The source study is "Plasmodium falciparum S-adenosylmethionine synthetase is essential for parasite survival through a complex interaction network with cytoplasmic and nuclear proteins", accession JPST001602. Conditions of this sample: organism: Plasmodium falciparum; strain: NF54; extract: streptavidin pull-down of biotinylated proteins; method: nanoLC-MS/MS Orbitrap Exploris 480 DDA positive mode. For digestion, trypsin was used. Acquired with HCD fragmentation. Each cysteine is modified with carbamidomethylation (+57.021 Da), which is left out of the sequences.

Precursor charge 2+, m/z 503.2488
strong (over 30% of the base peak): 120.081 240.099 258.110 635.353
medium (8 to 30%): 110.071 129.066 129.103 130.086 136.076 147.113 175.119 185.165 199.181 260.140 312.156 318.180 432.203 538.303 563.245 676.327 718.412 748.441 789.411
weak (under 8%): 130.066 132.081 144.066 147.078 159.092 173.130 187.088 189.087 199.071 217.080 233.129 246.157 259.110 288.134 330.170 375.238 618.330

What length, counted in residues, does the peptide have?
Residues: 8.

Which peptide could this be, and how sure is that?
DTLLMPCR (0.99)

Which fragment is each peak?
175.119	y1
189.087	a2
199.071	b2-H2O
217.080	b2
312.156	b3-H2O
330.170	b3
432.203	y3
563.245	y4
676.327	y5
789.411	y6